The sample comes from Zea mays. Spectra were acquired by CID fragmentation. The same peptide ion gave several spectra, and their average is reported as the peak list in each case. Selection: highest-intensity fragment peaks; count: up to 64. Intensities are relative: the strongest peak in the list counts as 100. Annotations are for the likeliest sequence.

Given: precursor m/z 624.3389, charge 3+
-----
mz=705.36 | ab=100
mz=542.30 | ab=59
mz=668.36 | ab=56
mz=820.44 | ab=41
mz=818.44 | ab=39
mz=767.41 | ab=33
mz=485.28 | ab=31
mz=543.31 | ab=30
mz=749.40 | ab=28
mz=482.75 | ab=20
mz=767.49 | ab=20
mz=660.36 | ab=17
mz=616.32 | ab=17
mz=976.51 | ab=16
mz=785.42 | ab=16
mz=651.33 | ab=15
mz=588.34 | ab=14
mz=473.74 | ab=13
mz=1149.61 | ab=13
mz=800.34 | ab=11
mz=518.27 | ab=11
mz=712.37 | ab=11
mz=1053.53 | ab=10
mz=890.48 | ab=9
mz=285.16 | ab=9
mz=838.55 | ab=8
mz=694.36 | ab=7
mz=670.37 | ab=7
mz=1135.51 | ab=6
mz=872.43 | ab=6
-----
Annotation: 485.28 (y5); 542.30 (y6); 705.36 (y7); 818.44 (y8); 976.51 (y10); 668.36 (b6); 767.41 (b7); 1053.53 (b10); 651.33 (b6-NH3); 749.40 (b7-H2O); 1149.61 (b11-NH3); 543.31 (y6 13C)
Possible identities:
  QLTPDIVQSALYGPAAAR 90%
Modifications: none
Elemental formula: C83H135N23O26
Cleavages seen: 7 of 17
Order taken from the database: Q1-I6, S9-A10, P14-R18